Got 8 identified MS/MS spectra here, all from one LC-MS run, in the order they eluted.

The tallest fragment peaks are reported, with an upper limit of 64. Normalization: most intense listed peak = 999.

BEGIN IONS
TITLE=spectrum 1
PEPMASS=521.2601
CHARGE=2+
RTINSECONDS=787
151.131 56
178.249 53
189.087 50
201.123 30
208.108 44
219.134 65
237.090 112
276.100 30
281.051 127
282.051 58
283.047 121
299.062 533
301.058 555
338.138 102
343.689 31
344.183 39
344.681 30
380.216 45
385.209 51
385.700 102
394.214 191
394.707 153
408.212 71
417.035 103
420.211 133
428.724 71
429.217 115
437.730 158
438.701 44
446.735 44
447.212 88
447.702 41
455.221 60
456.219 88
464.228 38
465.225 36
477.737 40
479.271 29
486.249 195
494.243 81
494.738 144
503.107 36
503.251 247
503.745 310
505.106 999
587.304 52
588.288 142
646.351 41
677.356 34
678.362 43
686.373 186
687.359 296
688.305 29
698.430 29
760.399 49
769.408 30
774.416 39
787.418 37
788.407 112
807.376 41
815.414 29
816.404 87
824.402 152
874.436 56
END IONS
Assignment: QPKGGHVTSM
ID confidence: 99%
Formula: C43H72N14O14S
Calculated monoisotopic mass: 1040.5073 Da
Backbone bonds with an ion: 5 of 9
Residues the ladder does not order: Q1-P2, G4-V7
Fragment assignments: b(2)-H2O 208.108 | y(2) 237.090 | y(3) 338.138 | b(7)-H2O(2+) 343.689 | b(7)-NH3(2+) 344.183 | b(8)-NH3(2+) 394.707 | b(9)-H2O(2+) 437.730 | b(9)(2+) 446.735 | b(6)-H2O 587.304 | b(6)-NH3 588.288 | b(7)-H2O 686.373 | b(7)-NH3 687.359 | y(7) 688.305 | b(8)-H2O 787.418 | b(8)-NH3 788.407 | y(8) 816.404
Probably mixed in: APNNGQNKSL (2+, m/z 521.77): y(2) 219.134 | y(6) 646.351 | y(7) 760.399 | b(8) 824.402 | y(8) 874.436

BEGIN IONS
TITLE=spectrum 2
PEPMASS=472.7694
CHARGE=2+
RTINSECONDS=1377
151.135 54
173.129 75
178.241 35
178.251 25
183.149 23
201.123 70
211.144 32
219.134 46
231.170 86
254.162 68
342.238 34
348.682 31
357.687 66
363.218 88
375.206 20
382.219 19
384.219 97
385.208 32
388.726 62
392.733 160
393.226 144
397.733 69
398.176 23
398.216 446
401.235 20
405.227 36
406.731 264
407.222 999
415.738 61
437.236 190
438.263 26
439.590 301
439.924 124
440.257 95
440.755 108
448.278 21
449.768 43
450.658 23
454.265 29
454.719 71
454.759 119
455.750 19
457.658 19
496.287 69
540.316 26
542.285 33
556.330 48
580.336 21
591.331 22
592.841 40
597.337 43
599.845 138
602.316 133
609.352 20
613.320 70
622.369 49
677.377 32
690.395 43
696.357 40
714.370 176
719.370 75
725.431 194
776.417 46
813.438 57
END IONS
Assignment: GPLHHATVL
ID confidence: 99%
Formula: C43H69N13O11
Calculated monoisotopic mass: 943.5240 Da
Backbone bonds with an ion: 6 of 8
Residues the ladder does not order: G1-L3
Fragment assignments: y(2) 231.170 | b(7)-H2O(2+) 348.682 | b(7)(2+) 357.687 | b(8)-H2O(2+) 398.216 | b(4) 405.227 | b(8)(2+) 407.222 | y(5) 540.316 | b(5) 542.285 | b(6) 613.320 | y(6) 677.377 | b(7)-H2O 696.357 | b(7) 714.370 | b(8) 813.438

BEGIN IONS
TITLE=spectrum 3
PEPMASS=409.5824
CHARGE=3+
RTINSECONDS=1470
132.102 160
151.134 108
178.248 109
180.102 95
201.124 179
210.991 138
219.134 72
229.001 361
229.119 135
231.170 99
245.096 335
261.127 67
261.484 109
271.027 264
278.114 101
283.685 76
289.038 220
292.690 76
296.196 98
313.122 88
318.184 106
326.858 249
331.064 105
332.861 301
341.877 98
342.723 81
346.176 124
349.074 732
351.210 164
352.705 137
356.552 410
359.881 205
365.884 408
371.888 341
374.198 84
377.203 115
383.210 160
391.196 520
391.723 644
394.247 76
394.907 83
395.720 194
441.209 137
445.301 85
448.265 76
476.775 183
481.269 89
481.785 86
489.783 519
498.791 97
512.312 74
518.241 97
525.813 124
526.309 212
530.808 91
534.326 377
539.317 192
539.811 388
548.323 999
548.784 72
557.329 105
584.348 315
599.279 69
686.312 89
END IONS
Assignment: RPRRTDLTVL
ID confidence: 99%
Formula: C52H95N19O15
Calculated monoisotopic mass: 1225.7255 Da
Backbone bonds with an ion: 5 of 9
Residues the ladder does not order: R1-R4, T5-D6
Fragment assignments: y(1) 132.102 | y(2) 231.170 | b(4)(2+) 283.685 | b(6)-NH3(2+) 383.210 | b(6)(2+) 391.723 | y(4) 445.301 | b(7)(2+) 448.265 | b(8)-H2O(2+) 489.783 | b(8)(2+) 498.791 | b(9)-H2O(2+) 539.317 | b(9)-NH3(2+) 539.811 | b(9)(2+) 548.323

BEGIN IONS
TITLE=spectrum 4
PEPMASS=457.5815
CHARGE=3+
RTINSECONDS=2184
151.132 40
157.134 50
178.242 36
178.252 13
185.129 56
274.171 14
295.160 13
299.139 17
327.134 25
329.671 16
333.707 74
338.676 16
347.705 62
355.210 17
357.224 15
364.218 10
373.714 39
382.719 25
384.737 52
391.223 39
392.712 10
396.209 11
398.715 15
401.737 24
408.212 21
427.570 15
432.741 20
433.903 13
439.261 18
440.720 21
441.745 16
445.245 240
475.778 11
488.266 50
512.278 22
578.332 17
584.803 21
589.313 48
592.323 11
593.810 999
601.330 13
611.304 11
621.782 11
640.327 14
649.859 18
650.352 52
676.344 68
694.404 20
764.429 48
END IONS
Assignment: ALYQVGKEFTSK
ID confidence: 99%
Formula: C63H99N15O19
Calculated monoisotopic mass: 1369.7242 Da
Backbone bonds with an ion: 6 of 11
Residues the ladder does not order: Q4-V5, G6-K7, F9-K12
Fragment assignments: a(2) 157.134 | b(2) 185.129 | y(10)(3+) 396.209 | y(7)(2+) 398.715 | y(11)(3+) 433.903 | b(8)(2+) 445.245 | y(9)(2+) 512.278 | y(10)-H2O(2+) 584.803 | y(10)(2+) 593.810 | y(5) 611.304 | y(11)(2+) 650.352

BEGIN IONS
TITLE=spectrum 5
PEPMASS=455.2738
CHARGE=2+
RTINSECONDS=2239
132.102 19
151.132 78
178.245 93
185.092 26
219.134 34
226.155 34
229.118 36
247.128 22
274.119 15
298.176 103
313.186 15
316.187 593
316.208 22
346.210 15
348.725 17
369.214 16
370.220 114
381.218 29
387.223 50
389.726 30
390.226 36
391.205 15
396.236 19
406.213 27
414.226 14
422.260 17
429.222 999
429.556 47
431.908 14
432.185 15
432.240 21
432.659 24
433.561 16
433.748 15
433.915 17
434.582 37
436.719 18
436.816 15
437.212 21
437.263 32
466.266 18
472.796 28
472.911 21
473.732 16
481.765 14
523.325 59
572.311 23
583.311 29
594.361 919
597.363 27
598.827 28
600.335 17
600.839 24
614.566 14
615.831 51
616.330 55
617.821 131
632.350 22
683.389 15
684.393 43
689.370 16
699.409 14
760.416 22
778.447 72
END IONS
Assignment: KPSPLAPSL
ID confidence: 99%
Formula: C42H72N10O12
Calculated monoisotopic mass: 908.5331 Da
Backbone bonds with an ion: 6 of 8
Residues the ladder does not order: K1-P2, P4-L5
Fragment assignments: y(1) 132.102 | internal PS 185.092 | y(2) 219.134 | b(2) 226.155 | y(3)-H2O 298.176 | b(3) 313.186 | y(3) 316.187 | b(7)(2+) 346.210 | y(4)-H2O 369.214 | b(8)-NH3(2+) 381.218 | y(4) 387.223 | b(8)(2+) 389.726 | internal PSPLA 466.266 | b(5) 523.325 | b(6) 594.361 | y(6) 597.363 | y(7) 684.393 | b(8) 778.447

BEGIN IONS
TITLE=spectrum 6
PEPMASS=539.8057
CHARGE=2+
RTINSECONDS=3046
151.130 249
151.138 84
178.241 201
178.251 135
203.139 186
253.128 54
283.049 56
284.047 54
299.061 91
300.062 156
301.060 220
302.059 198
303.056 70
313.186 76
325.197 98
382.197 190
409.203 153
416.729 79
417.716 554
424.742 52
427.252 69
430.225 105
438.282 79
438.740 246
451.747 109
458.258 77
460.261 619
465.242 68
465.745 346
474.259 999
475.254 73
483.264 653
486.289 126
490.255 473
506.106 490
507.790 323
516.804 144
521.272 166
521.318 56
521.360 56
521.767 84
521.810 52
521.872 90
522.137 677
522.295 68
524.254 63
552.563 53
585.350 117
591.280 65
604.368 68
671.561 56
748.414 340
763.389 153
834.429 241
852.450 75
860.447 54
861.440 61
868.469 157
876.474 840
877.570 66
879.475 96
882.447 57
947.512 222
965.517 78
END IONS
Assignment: LPARFYQAL
ID confidence: 99%
Formula: C52H79N13O12
Calculated monoisotopic mass: 1077.5971 Da
Backbone bonds with an ion: 7 of 8
Residues the ladder does not order: A3-R4
Fragment assignments: y(2) 203.139 | y(3)-H2O 313.186 | internal PAR 325.197 | b(7)-NH3(2+) 430.225 | b(4) 438.282 | b(7)(2+) 438.740 | b(8)-NH3(2+) 465.745 | b(8)(2+) 474.259 | y(8)(2+) 483.264 | b(5) 585.350 | b(6) 748.414 | internal PARFYQ 763.389 | y(7) 868.469 | b(7) 876.474 | b(8) 947.512 | y(8) 965.517

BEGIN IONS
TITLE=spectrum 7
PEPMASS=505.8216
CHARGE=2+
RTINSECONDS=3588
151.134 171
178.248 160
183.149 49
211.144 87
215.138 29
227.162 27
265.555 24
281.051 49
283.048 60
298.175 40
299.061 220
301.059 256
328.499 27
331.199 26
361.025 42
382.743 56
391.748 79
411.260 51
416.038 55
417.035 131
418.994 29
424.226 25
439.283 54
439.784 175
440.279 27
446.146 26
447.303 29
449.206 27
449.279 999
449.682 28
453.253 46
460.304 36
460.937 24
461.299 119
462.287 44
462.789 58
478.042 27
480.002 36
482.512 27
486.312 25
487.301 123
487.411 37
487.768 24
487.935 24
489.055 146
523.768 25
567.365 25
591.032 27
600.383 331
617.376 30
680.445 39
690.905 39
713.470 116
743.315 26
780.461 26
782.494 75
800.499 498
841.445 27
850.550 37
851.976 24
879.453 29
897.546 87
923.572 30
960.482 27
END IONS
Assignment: LPSLLRLGAA
ID confidence: 99%
Formula: C46H83N13O12
Calculated monoisotopic mass: 1009.6284 Da
Backbone bonds with an ion: 8 of 9
Residues the ladder does not order: L7-G8
Fragment assignments: a(2) 183.149 | b(2) 211.144 | b(3) 298.175 | y(4) 331.199 | y(8)-H2O(2+) 391.748 | b(4) 411.260 | y(9)-H2O(2+) 440.279 | y(9)(2+) 449.279 | b(9)(2+) 461.299 | y(5) 487.301 | internal PSLLR 567.365 | y(6) 600.383 | b(6) 680.445 | y(7) 713.470 | y(8)-H2O 782.494 | y(8) 800.499 | b(8) 850.550 | y(9) 897.546

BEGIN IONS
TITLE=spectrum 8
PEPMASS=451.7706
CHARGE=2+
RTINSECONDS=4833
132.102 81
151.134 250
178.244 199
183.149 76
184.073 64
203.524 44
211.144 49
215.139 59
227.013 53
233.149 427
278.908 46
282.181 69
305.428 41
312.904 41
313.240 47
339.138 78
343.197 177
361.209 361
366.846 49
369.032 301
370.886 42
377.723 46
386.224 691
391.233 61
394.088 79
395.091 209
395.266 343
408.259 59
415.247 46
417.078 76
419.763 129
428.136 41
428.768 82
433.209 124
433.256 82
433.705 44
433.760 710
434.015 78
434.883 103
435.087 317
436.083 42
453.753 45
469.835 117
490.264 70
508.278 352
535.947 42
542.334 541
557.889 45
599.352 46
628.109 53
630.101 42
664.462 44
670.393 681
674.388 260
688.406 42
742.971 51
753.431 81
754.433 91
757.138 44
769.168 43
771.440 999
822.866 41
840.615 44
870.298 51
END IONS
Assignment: LPALFGATL
ID confidence: 98%
Formula: C44H71N9O11
Calculated monoisotopic mass: 901.5273 Da
Backbone bonds with an ion: 7 of 8
Residues the ladder does not order: L1-P2
Fragment assignments: y(1) 132.102 | a(2) 183.149 | b(2) 211.144 | y(2)-H2O 215.139 | y(2) 233.149 | b(3) 282.181 | y(4)-H2O 343.197 | y(4) 361.209 | b(4) 395.266 | y(5)-H2O 490.264 | y(5) 508.278 | b(5) 542.334 | b(6) 599.352 | b(7) 670.393 | y(7)-H2O 674.388 | b(8)-H2O 753.431 | b(8) 771.440

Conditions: Biological source: Homo sapiens. Undigested sample; no protease applied. Dissociation method: CID.